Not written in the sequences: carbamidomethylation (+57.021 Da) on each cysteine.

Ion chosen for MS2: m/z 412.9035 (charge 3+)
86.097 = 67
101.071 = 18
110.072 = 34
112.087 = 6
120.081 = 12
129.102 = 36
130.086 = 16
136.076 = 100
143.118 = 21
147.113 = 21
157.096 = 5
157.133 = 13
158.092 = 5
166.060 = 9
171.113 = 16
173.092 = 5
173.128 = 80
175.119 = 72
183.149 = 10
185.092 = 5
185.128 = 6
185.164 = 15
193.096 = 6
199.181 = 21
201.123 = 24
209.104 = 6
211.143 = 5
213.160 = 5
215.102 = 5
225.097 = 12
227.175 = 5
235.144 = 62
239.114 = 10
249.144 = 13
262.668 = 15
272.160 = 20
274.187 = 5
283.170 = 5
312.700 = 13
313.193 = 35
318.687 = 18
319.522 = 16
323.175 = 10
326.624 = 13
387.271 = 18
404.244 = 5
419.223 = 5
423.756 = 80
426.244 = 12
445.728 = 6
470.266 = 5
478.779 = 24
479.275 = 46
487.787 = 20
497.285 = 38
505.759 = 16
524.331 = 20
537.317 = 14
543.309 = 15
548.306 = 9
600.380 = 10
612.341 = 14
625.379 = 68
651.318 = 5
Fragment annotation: y1 = 175.119; y4^2 = 283.170; y5^2 = 318.687; y7^2 = 423.756; y8^2 = 487.787; y9^2 = 537.317; y1-NH3 = 158.092; y4-NH3 = 548.306; y8-NH3^2 = 479.275; a2 = 235.144; int(IA-CO) = 157.133; int(PI-CO) = 183.149; int(IA) = 185.128; int(PI) = 211.143; imm(L/I) = 86.097; imm(Q) = 101.071; imm(H) = 110.072; imm(R-NH3) = 112.087; imm(Y) = 136.076
Proposed sequence: YVQPIAPHRR
Match probability: 0.99
Other candidates: none
Modified residues: none
Bond coverage: 6 of 9
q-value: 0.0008
Protein: Helicase (FRAAL6330, Q0RC74)
Protein's organism: Frankia alni
Precursor neutral mass: 1235.689 Da

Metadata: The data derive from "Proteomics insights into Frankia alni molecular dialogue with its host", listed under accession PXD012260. Sample origin: Frankia alni ACN14a. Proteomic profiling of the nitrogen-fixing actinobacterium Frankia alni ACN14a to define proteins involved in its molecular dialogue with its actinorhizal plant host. Digestion: trypsin. The instrument in this experiment was Q Exactive.